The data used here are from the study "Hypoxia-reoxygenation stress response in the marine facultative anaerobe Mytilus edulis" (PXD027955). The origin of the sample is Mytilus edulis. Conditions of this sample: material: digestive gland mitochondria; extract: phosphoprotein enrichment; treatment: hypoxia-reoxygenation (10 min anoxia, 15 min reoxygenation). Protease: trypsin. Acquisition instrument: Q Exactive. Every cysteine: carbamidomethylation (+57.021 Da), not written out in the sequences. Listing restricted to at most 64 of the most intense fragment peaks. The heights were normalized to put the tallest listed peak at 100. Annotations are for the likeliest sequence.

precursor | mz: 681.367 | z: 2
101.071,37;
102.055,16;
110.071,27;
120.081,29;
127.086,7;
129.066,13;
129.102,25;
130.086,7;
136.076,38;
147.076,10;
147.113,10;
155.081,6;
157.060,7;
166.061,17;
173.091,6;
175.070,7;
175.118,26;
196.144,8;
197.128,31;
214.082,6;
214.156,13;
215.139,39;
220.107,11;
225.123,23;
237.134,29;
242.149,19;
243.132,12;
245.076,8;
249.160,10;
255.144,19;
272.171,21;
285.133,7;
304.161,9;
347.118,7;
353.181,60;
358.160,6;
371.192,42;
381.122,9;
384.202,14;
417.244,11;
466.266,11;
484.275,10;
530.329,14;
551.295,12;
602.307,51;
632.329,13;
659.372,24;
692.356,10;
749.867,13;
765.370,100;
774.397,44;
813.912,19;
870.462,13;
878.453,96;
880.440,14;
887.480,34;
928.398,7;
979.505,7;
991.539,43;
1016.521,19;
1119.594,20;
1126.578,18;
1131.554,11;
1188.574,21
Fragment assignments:
* 175.118 = y1 +R
* 272.171 = y2 +P
* 602.307 = y5 +GCI
* 765.370 = y6 +Y
* 878.453 = y7 +L
* 991.539 = y8 +I
* 1119.594 = y9 +Q
* 243.132 = b2 +EI
* 371.192 = b3 +Q
* 484.275 = b4 +I
* 255.144 = y2-NH3
* 225.123 = b2-H2O
* 353.181 = b3-H2O
* 466.266 = b4-H2O
* 102.055 = a1
* 215.139 = a2
* 214.156 = internal IQ-CO
* 242.149 = internal IQ
* 381.122 = internal YGC
* 101.071 = imm Q
* 136.076 = imm Y
Best candidate: EIQILYGCIPR [firm]
Modifications: only the fixed ones; Monoisotopic mass: 1360.7173 Da; Bonds covered: 7 of 10; Taxon: Mytilus edulis; Measured neutral mass: 1360.719 Da; Order not shown by the fragments: E1-I2, G7-I9